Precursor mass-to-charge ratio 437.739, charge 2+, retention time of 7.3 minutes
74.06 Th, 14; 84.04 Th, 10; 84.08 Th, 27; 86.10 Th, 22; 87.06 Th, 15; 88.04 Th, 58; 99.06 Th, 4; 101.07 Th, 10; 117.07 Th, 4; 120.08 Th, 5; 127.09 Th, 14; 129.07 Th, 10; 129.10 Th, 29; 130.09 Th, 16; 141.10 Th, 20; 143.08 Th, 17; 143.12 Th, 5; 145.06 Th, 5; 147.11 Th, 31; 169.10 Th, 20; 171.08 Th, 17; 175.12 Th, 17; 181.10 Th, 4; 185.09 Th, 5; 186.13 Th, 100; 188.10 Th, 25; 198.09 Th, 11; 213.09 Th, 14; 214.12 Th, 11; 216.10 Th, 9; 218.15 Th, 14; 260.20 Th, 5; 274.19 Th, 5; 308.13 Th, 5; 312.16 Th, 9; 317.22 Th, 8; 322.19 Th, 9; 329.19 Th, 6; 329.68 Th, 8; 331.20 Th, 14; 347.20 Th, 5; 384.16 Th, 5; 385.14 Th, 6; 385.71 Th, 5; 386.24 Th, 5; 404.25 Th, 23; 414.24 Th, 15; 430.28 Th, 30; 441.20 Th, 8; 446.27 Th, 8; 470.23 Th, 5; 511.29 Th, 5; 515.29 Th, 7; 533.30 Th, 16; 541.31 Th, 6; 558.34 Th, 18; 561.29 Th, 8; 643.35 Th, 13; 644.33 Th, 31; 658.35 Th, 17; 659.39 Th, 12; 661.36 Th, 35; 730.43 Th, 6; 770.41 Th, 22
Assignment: NVQESGIK [0.99]
Modifications: none | Molecular formula: C36H63N11O14 | Source protein: Biotin synthase, mitochondrial (BIO2, P32451) | Taxon: Saccharomyces cerevisiae
Ions assigned: 186.13: a2 | 661.36: y6 | 147.11: y1 | 644.33: y6-NH3 | 129.10: y1-H2O | 84.08: Imm-K-NH3 | 404.25: y4 | 86.10: Imm-L/I | 533.30: y5 | 130.09: y1-NH3 | 87.06: a1 | 643.35: y6-H2O | 214.12: b2 | 84.04: Imm-E-H2O | 101.07: Imm-Q | 317.22: y3 | 515.29: y5-H2O | 260.20: y2 | 386.24: y4-H2O

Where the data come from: Sample: Saccharomyces cerevisiae. The sample: method: nano C18 LC, Orbitrap Fusion DDA, label-free. The peptides result from digestion with trypsin. Precursor fragmentation: HCD.